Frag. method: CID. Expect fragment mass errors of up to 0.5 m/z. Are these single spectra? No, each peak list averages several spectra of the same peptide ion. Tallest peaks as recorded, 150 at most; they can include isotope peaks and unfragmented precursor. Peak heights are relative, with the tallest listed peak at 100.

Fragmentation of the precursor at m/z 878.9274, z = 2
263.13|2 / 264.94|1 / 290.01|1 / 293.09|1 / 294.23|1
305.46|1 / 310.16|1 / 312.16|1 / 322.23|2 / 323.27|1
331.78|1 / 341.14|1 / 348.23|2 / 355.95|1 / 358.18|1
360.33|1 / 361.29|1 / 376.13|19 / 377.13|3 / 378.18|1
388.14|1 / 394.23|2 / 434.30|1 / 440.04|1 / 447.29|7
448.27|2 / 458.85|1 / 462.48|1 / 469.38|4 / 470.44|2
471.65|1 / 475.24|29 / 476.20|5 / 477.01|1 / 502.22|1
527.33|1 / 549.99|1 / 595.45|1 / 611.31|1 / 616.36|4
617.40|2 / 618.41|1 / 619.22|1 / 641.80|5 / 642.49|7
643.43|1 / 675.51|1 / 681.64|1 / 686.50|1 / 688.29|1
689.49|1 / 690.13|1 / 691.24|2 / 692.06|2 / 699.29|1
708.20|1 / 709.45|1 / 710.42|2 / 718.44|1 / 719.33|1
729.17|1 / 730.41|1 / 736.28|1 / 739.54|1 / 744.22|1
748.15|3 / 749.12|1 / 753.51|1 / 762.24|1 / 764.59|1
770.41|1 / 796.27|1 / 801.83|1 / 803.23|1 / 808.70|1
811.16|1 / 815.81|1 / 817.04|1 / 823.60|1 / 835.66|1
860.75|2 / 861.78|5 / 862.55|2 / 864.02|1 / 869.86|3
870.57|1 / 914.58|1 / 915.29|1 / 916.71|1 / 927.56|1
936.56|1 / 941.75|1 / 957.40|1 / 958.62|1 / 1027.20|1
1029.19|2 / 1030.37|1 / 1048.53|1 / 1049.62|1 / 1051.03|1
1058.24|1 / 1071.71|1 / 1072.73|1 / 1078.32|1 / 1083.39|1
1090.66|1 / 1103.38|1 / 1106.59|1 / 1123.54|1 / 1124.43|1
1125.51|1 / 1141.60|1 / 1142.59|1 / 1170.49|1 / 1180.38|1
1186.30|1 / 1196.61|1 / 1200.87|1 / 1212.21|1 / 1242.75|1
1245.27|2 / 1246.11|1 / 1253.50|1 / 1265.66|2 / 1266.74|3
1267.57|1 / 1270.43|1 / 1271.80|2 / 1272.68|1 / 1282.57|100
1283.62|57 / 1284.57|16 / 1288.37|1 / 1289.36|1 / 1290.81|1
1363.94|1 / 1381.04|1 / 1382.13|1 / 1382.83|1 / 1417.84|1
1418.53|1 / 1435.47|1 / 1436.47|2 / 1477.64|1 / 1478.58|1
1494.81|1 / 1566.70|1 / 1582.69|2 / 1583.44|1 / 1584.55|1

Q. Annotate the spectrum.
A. 1282.57 y10, 1283.62 y10 13C, 475.24 b4, 376.13 b3, 447.29 a4, 476.20 b4 13C, 641.80 y10++, 616.36 y4, 469.38 y3, 869.86 p-H2O++, 748.15 y12++, 377.13 b3 13C, 1265.66 y10-NH3, 263.13 b2, 691.24 y11++, 617.40 y4 13C

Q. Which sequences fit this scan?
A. DM(ox)LVPNNNNLFFFR
Confidence: confident, 99%

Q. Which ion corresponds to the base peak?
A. mz=1282.57; ion=y10; description=the last 10 residues (PNNNNLFFFR), charge 1+

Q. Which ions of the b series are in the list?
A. b2, b3 and b4.